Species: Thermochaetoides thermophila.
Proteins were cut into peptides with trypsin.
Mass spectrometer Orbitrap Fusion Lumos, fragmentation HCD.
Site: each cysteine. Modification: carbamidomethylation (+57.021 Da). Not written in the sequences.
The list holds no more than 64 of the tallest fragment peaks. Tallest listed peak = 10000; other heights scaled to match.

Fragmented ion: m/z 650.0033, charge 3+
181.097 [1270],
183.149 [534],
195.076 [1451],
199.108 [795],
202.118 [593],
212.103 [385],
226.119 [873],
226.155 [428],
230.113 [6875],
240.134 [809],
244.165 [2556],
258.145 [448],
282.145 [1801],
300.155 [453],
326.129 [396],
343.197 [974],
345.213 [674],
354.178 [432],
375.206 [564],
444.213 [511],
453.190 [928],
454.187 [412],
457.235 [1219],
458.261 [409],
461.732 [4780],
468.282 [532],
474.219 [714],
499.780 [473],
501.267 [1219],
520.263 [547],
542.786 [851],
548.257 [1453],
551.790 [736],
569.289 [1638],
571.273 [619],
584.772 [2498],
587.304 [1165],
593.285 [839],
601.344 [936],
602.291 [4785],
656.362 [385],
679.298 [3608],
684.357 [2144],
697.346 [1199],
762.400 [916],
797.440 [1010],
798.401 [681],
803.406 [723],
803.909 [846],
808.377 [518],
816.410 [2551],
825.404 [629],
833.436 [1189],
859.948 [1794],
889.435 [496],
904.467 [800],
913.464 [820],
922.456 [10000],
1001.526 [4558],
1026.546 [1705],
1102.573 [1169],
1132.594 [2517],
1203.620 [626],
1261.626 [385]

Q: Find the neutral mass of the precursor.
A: 1946.988 Da, calculated as (m/z − 1.00728) × 3.

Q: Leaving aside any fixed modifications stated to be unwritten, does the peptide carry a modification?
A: The answer is no.

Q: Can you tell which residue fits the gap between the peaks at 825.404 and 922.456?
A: Peak-to-peak difference 97.052; matches proline (P), residue mass 97.053.

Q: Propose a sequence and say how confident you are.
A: TQLSEKEPIPQQGHMPK (confident)

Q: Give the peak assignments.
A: 922.456 (y8) | 230.113 (b2) | 461.732 (y8++) | 679.298 (internal PQQGHM) | 244.165 (y2) | 816.410 (b7) | 1132.594 (y10) | 859.948 (y15++) | 1026.546 (b9) | 569.289 (y5) | 548.257 (internal PQQGH) | 457.235 (b8++) | 697.346 (y6) | 343.197 (b3) | 226.119 (internal PQ) | 803.909 (y14++ M+1) | 913.464 (b8) | 240.134 (internal EK-H2O) | 803.406 (y14++) | 474.219 (internal SEKE) | 798.401 (b7-H2O) | 825.404 (y7) | 202.118 (a2) | 375.206 (y3) | 468.282 (internal KEPI) | 808.377 (y7-NH3) | 258.145 (internal EK) | 354.178 (internal PQQ) | 226.155 (y2-H2O) | 454.187 (internal QGHM) | 458.261 (internal LSEK) | 326.129 (internal GHM) | 1261.626 (y11) | 212.103 (b2-H2O)

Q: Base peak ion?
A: The ion at m/z 922.456 is y8, corresponding to the last 8 residues (PQQGHMPK), charge 1+.